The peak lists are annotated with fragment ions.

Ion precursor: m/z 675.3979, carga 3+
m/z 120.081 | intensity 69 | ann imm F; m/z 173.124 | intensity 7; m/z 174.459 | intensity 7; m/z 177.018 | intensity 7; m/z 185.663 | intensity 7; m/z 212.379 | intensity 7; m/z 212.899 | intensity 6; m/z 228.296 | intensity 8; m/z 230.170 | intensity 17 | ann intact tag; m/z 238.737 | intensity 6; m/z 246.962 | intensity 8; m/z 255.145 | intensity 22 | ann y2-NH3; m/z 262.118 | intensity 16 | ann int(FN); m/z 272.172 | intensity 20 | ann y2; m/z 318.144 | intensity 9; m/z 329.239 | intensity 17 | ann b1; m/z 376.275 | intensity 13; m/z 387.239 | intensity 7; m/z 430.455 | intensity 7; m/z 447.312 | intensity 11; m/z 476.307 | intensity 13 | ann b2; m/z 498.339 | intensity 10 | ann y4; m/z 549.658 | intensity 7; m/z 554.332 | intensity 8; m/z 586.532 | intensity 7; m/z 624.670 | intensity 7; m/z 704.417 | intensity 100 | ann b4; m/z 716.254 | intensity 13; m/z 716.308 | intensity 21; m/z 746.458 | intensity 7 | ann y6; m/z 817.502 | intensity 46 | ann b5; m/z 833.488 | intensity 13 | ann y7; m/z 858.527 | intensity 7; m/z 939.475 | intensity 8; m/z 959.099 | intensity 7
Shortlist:
- [TMT6plex]-VFLDLFNLSTFLIPR (0.50)
- [TMT6plex]-VFLDLFNLSTFLLPR (0.50)
Precursor neutral mass: 2023.172 Da

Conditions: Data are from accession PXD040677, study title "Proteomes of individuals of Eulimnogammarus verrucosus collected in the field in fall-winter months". Recorded for this sample: organism: Eulimnogammarus verrucosus; material: whole body; setting: lake littoral, field collected. The digest was prepared with trypsin. MS instrument: Q Exactive HF. Multiply charged fragments may be listed at their singly charged m/z, since the data were charge-deconvoluted.